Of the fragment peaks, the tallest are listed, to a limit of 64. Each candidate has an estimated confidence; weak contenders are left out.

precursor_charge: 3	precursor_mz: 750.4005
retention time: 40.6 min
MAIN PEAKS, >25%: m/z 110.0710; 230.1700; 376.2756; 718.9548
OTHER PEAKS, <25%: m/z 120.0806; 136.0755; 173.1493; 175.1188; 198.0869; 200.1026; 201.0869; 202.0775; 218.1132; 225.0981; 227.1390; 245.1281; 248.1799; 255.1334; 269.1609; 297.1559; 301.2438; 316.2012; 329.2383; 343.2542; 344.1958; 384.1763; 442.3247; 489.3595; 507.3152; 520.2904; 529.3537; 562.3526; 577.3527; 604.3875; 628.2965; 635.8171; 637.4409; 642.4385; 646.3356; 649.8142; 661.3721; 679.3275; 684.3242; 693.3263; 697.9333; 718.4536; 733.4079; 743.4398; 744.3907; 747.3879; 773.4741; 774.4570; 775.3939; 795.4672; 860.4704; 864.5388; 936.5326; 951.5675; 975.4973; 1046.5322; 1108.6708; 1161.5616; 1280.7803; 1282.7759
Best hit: (tmt)-WTETIDADHSLFDLK(tmt)
Confidence: 99%
Mods: a TMT 6/10/11-plex tag on the N-terminus and a TMT 6/10/11-plex tag on K15 | Chemical formula: C97[13C]8H159N21[15N]2O31 | Calculated monoisotopic mass: 2248.1781 Da | Mass error: +0.7 ppm | Explained intensity: 41% | Bonds covered: 11 of 14 | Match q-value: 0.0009 | From protein: Transport permease protein (EU348_17275, A0A411DR36)
Matched peaks:
ion	m/z
y1	376.2756
y2	489.3595
y3	604.3875
y5	864.5388
y6	951.5675
b3	646.3356
b4	747.3879
b5	860.4704
b6	975.4973
b7	1046.5322
b8	1161.5616
b9^2+	649.8142
b10^2+	693.3263
b10-H2O^2+	684.3242
precursor-H2O^3+	744.3907
imm. H	110.0710
imm. F	120.0806
whole tag	230.1700

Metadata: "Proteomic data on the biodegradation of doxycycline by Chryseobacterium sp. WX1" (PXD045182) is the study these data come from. The analysed material came from Chryseobacterium sp. P567. Sample conditions: strain: WX1; material: cells; time: 24 h; medium: doxycycline degradation medium. Cleavage enzyme: trypsin. Data were collected with HCD fragmentation on Orbitrap Exploris 480.